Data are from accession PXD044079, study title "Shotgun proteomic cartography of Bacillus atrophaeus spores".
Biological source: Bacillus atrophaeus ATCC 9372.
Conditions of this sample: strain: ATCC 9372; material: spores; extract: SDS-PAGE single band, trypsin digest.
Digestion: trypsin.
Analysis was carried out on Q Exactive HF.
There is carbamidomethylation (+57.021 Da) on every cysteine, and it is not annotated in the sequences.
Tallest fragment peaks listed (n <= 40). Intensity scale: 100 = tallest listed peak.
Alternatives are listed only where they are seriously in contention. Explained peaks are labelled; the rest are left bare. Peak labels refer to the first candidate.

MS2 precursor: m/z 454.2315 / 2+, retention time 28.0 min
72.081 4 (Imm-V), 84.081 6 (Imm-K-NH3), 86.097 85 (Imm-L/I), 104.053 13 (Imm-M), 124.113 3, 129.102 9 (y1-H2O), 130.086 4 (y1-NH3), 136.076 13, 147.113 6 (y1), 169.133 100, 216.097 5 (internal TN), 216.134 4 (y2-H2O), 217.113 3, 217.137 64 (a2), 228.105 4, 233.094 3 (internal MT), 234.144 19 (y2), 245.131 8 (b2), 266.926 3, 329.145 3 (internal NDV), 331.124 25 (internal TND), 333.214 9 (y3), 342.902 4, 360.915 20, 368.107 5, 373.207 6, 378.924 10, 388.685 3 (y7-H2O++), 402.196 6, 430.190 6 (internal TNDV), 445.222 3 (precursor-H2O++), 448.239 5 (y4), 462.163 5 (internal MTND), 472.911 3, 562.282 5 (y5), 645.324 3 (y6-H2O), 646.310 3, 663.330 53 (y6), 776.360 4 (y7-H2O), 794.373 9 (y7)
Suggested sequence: LMTNDVSK
Certainty: 99%
Calculated monoisotopic mass: 906.4481 Da | Error: +0.4 ppm | Explained intensity: 66% | Cleavages seen: 7 of 7 | Organism: Bacillus atrophaeus | Measured neutral mass: 906.448 Da | Residues whose order the peaks leave open: none